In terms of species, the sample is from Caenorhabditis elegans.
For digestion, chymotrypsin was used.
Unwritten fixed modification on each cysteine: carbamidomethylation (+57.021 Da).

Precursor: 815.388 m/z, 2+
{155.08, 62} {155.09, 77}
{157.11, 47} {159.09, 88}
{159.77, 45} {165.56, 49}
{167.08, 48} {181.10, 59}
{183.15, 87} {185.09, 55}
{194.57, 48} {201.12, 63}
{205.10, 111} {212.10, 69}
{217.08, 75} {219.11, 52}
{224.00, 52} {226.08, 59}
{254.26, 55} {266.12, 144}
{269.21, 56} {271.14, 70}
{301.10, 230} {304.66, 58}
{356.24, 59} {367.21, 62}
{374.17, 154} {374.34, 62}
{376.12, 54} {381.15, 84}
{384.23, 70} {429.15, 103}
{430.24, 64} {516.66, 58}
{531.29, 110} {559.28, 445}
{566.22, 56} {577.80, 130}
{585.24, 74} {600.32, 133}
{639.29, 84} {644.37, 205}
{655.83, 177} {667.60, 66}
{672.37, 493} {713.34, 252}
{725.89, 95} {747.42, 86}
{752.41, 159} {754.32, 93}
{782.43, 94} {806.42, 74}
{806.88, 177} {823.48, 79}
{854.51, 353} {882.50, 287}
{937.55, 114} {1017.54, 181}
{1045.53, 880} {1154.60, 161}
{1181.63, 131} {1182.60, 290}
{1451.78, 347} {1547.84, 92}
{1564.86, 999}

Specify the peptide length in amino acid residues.
It contains 13 residues.

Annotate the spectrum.
* 205.10 = y1+
* 585.24 = y4+
* 430.24 = b4+
* 559.28 = b5+
* 672.37 = b6+
* 882.50 = b8+
* 1045.53 = b9+
* 1182.60 = b10+
* 655.83 = b11++
* 713.34 = b12++
* 531.29 = a5+
* 644.37 = a6+
* 854.51 = a8+
* 1017.54 = a9+
* 1154.60 = a10+
* 806.88 = p-NH3++
* 374.17 = internal PIM(+31.99)
* 381.15 = internal HQD
* 429.15 = internal M(+31.99)HQ
* 639.29 = internal PIM(+31.99)HQ
* 754.32 = internal PIM(+31.99)HQD
* 159.09 = Imm-W

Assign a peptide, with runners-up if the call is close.
RSVSELPIM(+31.99)HQDW
Assignment confidence: fairly high

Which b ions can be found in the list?
b4, b5, b6, b8, b9, b10, b11 and b12.